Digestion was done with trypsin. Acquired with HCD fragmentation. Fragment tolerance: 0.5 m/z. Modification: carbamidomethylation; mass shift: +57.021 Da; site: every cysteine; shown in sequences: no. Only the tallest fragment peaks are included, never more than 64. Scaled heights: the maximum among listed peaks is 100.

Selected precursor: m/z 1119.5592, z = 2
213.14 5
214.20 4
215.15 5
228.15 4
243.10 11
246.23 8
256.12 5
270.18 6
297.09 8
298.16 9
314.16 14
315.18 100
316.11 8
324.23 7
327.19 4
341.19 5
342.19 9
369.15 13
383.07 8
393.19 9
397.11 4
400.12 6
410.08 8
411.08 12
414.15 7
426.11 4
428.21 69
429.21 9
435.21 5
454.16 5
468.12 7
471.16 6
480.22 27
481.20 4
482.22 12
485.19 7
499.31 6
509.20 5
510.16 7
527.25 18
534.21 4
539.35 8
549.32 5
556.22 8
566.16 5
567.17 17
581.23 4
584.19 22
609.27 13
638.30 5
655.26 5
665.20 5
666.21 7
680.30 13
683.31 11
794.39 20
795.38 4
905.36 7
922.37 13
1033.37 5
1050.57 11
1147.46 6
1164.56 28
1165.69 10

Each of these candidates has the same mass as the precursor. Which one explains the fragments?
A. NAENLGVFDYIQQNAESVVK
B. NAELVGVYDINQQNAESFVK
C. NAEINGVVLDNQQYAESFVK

It's B: NAELVGVYDINQQNAESFVK.

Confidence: high
Annotated peaks:
m/z 228.15: y2-H2O
m/z 246.23: y2
m/z 297.09: b3-H2O
m/z 298.16: b3-NH3
m/z 315.18: b3
m/z 393.19: y3
m/z 400.12: a4
m/z 410.08: b4-H2O
m/z 411.08: b4-NH3
m/z 428.21: b4
m/z 429.21: b4+i
m/z 480.22: y4
m/z 481.20: y4+i
m/z 499.31: a5
m/z 509.20: b5-H2O
m/z 510.16: b5-NH3
m/z 527.25: b5
m/z 556.22: a6
m/z 566.16: b6-H2O
m/z 567.17: b6-NH3
m/z 584.19: b6
m/z 609.27: y5
m/z 655.26: a7
m/z 666.21: b7-NH3
m/z 680.30: y6
m/z 683.31: b7
m/z 794.39: y7
m/z 795.38: y7+i
m/z 905.36: y8-NH3
m/z 922.37: y8
m/z 1033.37: y9-NH3
m/z 1050.57: y9
m/z 1147.46: y10-NH3
m/z 1164.56: y10
m/z 1165.69: y10+i